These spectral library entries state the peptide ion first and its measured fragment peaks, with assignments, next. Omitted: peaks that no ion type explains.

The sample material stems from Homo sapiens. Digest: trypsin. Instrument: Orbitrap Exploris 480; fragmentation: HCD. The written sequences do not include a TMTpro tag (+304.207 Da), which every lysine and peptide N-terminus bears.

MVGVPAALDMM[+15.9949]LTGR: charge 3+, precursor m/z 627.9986
592.34[1.000] (b3)
691.41[0.622] (b4)
169.10[0.428] (internal PA)
141.10[0.345] (internal PA-CO)
436.25[0.318] (b1)
775.38[0.297] (y7-CH4SO)
660.35[0.290] (y6-CH4SO)
240.13[0.285] (internal PAA)
175.12[0.250] (y1)
663.42[0.223] (a4)
959.50[0.215] (y9-CH4SO)
535.32[0.213] (b2)
888.46[0.164] (y8-CH4SO)
1030.53[0.162] (y10-CH4SO)
1127.59[0.134] (y11-CH4SO)
408.26[0.112] (a1)
305.21[0.099] (whole tag)
839.37[0.096] (y7)
529.31[0.094] (y5-CH4SO)
232.14[0.088] (y2)
446.27[0.081] (y4)
724.35[0.077] (y6)
333.19[0.074] (y3)
468.25[0.068] (internal PAALD)
158.09[0.052] (y1-NH3)
1023.50[0.052] (y9)
1094.53[0.046] (y10)
507.33[0.046] (a2)
593.31[0.044] (y5)
316.16[0.043] (y3-NH3)
952.46[0.042] (y8)
268.17[0.040] (internal VPA)
157.13[0.038] (internal AL-CO)
859.50[0.036] (b6)
300.16[0.036] (internal ALD)
229.12[0.028] (internal LD)
112.09[0.026] (R-NH3 immonium)
215.11[0.025] (y2-NH3)
185.13[0.024] (internal AL)
339.20[0.024] (internal VPAA)
219.08[0.021] (internal DM-CO)
930.54[0.021] (b7)
115.09[0.020] (internal AA-CO)
394.11[0.019] (internal DMM[+15.9949])
247.07[0.017] (internal DM)
353.22[0.017] (internal VGVP)
201.12[0.015] (internal LD-CO)
564.35[0.015] (a3)
429.25[0.015] (y4-NH3)
197.13[0.014] (internal VP)
371.19[0.014] (internal AALD)
157.11[0.012] (y1-H2O)
159.08[0.012] (internal TG)
143.08[0.012] (internal AA)
1191.59[0.012] (y11)
Certainty: 95%
Lower-ranked matches: MVGVPAALDM[+15.9949]MLTGR, 5%